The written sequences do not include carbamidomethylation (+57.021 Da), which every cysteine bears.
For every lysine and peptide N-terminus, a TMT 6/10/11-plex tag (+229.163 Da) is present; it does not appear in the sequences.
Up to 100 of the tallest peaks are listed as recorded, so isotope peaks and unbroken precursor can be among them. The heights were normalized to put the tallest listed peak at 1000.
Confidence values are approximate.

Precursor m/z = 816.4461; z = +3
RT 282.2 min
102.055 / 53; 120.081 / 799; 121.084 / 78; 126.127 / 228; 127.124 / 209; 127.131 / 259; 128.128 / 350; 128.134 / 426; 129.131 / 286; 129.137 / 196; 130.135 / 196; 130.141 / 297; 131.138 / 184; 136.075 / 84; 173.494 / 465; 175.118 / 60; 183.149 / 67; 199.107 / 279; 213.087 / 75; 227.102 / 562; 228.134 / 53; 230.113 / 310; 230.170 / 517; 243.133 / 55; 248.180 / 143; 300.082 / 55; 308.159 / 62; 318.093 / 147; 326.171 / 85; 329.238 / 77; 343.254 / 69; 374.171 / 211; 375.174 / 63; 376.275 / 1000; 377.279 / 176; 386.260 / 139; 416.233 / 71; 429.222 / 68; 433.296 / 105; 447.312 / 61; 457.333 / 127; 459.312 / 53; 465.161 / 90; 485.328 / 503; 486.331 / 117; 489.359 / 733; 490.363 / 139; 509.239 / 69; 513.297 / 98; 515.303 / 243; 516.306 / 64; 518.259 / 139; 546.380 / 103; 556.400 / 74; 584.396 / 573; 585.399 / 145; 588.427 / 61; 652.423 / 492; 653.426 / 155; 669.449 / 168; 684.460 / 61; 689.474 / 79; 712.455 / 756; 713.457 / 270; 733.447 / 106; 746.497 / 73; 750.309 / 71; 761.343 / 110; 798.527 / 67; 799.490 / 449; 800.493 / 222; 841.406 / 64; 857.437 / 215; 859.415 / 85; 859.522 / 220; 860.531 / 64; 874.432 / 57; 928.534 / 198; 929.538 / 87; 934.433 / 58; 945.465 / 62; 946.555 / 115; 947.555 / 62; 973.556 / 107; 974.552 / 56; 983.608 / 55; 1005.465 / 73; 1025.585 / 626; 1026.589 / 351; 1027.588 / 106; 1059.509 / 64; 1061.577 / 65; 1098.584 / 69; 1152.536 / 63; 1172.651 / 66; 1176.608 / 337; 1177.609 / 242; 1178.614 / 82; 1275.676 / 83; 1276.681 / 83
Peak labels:
376.275 y1 +K
489.359 y2 +L
652.423 y3 +Y
799.490 y4 +F
928.534 y5 +E
1025.585 y6 +P
513.297 y6++
1172.651 y7 +F
329.238 b1 +V
386.260 b2 +G
485.328 b3 +V
584.396 b4 +V
712.455 b5 +Q
859.522 b6 +F
946.555 b7 +S
1061.577 b8 +N(deam)
1176.608 b9 +D
1275.676 b10 +V
457.333 a3
556.400 a4
684.460 a5
199.107 internal PE-CO
227.102 internal PE
228.134 internal VQ
300.082 internal SN(deam)D-H2O
318.093 internal SN(deam)D
374.171 internal FPE
465.161 internal FSN(deam)D
102.055 immonium E
120.081 immonium F
136.075 immonium Y
230.170 intact tag
126.127 reporter
127.124 reporter
127.131 reporter
128.128 reporter
128.134 reporter
129.131 reporter
129.137 reporter
130.135 reporter
130.141 reporter
131.138 reporter
121.084 immonium F iso1
375.174 internal FPE iso1
377.279 y1 iso1
486.331 b3 iso1
490.363 y2 iso1
585.399 b4 iso1
653.426 y3 iso1
713.457 b5 iso1
800.493 y4 iso1
860.531 b6 iso1
929.538 y5 iso1
947.555 b7 iso1
1026.589 y6 iso1
1027.588 y6 iso2
1177.609 b9 iso1
1178.614 b9 iso2
1276.681 b10 iso1
Leading candidate: VGVVQFSN(deam)DVFPEFYLK [99%]
Modified residues: deamidation on N8
Chemical formula: C112[13C]8H177N21[15N]2O31
Residues the ladder does not order: none

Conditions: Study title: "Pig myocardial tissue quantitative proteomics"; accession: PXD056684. The analysed material came from Sus scrofa domesticus. Recorded for this sample: strain: Large White; material: myocardial tissue. The peptides result from digestion with trypsin. Fragmentation was carried out by HCD, with Orbitrap Fusion as the instrument.